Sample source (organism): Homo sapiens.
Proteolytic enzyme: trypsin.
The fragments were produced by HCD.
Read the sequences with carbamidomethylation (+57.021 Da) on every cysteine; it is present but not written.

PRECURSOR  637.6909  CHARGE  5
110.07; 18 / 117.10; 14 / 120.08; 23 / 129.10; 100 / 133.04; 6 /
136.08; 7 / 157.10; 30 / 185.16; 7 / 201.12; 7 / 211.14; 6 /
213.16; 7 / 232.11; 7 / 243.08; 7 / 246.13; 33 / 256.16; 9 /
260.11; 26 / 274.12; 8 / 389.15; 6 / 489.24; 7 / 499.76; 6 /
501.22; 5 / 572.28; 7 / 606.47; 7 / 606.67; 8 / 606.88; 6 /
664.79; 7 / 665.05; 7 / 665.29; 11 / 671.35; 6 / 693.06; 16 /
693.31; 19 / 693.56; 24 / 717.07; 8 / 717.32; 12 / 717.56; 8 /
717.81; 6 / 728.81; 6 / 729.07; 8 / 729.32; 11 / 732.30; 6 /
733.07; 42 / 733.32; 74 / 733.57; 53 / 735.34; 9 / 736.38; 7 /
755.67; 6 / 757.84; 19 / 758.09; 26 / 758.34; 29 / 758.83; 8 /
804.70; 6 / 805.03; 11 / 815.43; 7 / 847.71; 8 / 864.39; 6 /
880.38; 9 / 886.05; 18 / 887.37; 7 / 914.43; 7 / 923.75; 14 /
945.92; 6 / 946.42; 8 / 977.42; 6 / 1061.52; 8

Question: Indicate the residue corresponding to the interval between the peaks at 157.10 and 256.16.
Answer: That is a gap of 99.06, so it matches valine (V) (residue mass 99.07).

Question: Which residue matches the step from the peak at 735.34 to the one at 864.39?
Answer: The interval measures 129.05 and matches glutamate (E), residue mass 129.04.

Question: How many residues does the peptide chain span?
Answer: 27 residues long.

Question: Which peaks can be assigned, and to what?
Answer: 489.24 y4; 735.34 y6 +VM[+15.9949]; 864.39 y7 +E; 501.22 y8++ +H; 945.92 y16++; 755.67 y19+++ +DKM; 804.70 y20+++ +F; 847.71 y21+++ +E; 886.05 y22+++ +D; 923.75 y23+++ +I; 606.47 y25^5 +VC; 157.10 b2 +GV; 256.16 b3 +V; 572.28 y5-CH4SO; 671.35 y6-CH4SO; 129.10 a2; 389.15 int CID; 110.07 imm H; 120.08 imm F; 133.04 imm C(cam); 606.67 y25^5 isotope; 606.88 y25^5 2nd isotope; 805.03 y20+++ isotope; 946.42 y16++ isotope

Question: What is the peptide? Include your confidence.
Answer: GVVCIDEFDKMSDMDRTAIHEVM[+15.9949]EQGR
Conf.: 99%
Could also be: none